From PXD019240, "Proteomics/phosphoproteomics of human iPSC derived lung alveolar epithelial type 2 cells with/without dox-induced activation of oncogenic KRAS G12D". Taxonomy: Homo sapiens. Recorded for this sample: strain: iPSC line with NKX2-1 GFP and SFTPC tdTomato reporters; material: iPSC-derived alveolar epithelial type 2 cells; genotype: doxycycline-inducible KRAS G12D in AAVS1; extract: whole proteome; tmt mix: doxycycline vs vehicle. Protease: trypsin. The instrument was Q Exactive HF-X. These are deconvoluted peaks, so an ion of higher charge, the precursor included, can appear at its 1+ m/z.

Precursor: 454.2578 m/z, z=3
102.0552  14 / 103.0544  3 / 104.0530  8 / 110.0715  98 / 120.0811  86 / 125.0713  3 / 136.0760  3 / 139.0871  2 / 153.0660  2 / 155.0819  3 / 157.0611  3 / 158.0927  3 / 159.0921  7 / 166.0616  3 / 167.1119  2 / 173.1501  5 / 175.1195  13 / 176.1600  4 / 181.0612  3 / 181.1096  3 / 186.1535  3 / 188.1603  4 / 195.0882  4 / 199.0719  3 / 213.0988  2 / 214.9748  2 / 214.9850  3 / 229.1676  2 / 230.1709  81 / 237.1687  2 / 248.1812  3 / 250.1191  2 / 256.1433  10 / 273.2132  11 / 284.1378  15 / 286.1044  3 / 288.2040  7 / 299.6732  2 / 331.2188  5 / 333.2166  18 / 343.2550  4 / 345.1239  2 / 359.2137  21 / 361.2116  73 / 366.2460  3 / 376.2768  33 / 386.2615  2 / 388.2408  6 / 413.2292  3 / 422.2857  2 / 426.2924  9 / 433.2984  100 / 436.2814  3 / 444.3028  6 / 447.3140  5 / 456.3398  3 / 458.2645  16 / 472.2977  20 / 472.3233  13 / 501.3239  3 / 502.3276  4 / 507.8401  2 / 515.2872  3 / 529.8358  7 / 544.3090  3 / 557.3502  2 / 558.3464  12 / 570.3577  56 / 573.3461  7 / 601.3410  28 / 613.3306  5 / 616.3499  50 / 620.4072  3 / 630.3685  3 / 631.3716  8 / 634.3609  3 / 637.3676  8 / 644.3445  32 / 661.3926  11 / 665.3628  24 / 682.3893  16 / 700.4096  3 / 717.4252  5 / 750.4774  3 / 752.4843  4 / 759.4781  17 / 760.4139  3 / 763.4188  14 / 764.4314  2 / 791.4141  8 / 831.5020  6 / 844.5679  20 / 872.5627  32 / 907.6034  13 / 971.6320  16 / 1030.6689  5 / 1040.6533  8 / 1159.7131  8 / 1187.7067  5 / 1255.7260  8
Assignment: (+229.16)-MPWFHGK(+229.16)
Chance of being right: 99%
Monoisotopic mass: 1359.7527 Da | Measured neutral mass: 1359.752 Da | Order not shown by the fragments: none
Identified fragments: y2 433.30, imm. H 110.07, imm. F 120.08, cleaved tag 230.17, b1 361.21, y3 570.36, a3 616.35, y1 376.28, b3 644.34, y4^2 359.21, a1 333.22, b2 458.26, int PW 284.14, a4 763.42, int PW-CO 256.14, imm. M 104.05, b4 791.41, imm. W 159.09, y4 717.43, int HG 195.09